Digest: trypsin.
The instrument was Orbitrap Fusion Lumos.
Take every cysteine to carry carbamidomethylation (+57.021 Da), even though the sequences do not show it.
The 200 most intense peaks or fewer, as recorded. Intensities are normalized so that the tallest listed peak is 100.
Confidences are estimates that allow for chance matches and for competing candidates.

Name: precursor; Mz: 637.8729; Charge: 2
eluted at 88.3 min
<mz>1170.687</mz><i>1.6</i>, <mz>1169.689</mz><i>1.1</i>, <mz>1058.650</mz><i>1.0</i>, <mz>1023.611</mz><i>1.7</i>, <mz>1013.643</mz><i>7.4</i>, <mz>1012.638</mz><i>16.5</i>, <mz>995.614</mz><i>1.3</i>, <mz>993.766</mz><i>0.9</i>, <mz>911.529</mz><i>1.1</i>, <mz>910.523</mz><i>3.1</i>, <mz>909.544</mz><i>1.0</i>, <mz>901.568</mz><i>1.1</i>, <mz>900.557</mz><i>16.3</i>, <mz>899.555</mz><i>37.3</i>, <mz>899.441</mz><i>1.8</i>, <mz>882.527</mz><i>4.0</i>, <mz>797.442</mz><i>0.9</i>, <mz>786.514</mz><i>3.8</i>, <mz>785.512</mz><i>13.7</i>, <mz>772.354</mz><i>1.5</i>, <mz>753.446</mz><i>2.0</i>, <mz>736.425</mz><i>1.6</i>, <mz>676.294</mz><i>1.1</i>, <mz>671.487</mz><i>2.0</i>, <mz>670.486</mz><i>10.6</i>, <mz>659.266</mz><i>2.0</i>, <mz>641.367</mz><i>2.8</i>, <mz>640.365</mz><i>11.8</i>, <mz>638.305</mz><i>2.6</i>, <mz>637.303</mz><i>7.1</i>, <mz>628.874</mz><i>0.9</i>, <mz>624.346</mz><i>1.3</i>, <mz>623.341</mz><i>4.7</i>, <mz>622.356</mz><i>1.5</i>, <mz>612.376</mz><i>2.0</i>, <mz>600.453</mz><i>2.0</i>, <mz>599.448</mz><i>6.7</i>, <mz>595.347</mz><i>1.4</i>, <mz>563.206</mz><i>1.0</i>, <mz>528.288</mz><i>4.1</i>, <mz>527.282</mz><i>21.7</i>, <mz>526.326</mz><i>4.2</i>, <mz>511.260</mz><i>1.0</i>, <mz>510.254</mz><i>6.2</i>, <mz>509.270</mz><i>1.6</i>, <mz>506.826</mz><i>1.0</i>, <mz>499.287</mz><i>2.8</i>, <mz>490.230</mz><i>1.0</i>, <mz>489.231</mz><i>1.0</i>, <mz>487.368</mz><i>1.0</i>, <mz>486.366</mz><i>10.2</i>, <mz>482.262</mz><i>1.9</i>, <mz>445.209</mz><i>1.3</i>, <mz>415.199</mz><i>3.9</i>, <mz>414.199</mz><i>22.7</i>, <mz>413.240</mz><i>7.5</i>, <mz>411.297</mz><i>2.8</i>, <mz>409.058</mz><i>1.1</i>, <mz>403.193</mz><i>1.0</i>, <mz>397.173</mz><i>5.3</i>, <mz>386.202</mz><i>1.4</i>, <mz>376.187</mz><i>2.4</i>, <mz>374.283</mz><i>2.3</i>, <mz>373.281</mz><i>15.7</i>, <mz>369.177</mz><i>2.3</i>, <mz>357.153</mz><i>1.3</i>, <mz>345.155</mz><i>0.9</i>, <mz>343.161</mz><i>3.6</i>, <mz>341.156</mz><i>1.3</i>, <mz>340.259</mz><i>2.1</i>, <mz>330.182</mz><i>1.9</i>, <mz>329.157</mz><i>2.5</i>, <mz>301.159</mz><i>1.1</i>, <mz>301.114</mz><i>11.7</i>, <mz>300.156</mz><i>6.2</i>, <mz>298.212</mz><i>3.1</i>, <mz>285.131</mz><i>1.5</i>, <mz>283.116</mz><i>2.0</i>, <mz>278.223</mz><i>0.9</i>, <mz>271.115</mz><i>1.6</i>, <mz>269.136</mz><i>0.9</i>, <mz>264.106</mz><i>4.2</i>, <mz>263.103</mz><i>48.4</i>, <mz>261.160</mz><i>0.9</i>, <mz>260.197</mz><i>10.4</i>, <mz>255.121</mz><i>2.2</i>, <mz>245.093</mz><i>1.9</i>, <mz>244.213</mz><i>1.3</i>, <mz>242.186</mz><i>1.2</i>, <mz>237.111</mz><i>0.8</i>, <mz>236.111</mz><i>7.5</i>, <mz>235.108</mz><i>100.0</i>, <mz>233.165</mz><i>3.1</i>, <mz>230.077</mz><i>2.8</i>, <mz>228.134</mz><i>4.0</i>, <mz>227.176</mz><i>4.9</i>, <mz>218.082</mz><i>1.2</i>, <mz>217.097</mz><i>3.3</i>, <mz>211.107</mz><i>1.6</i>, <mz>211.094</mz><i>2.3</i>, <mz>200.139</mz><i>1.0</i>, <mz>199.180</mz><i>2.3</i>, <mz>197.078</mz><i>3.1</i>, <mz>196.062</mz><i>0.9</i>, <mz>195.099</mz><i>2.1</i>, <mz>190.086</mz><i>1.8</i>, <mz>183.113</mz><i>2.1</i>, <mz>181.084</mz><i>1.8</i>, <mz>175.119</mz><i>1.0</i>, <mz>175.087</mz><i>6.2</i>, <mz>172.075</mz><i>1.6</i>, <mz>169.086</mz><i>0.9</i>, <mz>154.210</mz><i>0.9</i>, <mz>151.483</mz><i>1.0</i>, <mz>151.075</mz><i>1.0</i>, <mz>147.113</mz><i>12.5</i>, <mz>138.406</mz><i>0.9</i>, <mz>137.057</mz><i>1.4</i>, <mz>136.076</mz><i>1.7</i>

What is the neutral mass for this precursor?
Evaluating 2 × (m/z − 1.00728) gives 1273.731 Da.

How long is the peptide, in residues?
11 residues.

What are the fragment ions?
147.113 -> y1+ | 260.197 -> y2+ | 373.281 -> y3+ | 486.366 -> y4+ | 599.448 -> y5+ | 670.486 -> y6+ | 785.512 -> y7+ | 899.555 -> y8+ | 1012.638 -> y9+ | 506.826 -> y9++ | 263.103 -> b2+ | 376.187 -> b3+ | 490.230 -> b4+ | 676.294 -> b6+ | 242.186 -> y2-H2O+ | 882.527 -> y8-NH3+ | 995.614 -> y9-NH3+ | 245.093 -> b2-H2O+ | 659.266 -> b6-NH3+ | 772.354 -> b7-NH3+ | 235.108 -> a2+ | 199.180 -> int. LI-CO | 200.139 -> int. IN-CO | 227.176 -> int. LI | 228.134 -> int. IN | 230.077 -> int. ND | 233.165 -> int. FI-CO | 261.160 -> int. FI | 298.212 -> int. ALI | 300.156 -> int. DAL | 301.114 -> int. NDA | 340.259 -> int. LII | 343.161 -> int. IND | 411.297 -> int. ALII | 413.240 -> int. DALI | 414.199 -> int. INDA | 236.111 -> a2+ 13C | 264.106 -> b2+ 13C | 301.159 -> int. DAL 13C | 374.283 -> y3+ 13C | 415.199 -> int. INDA 13C | 487.368 -> y4+ 13C | 600.453 -> y5+ 13C | 671.487 -> y6+ 13C | 786.514 -> y7+ 13C | 900.557 -> y8+ 13C | 901.568 -> y8+ 13C2 | 1013.643 -> y9+ 13C

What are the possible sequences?
DFINDALIILK
Conf.: secure
Other candidates: none

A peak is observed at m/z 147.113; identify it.
m/z 147.113 is assigned as y1+, that is, the last residue (K), charge 1+.

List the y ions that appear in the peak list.
y1, y2, y3, y4, y5, y6, y7, y8 and y9.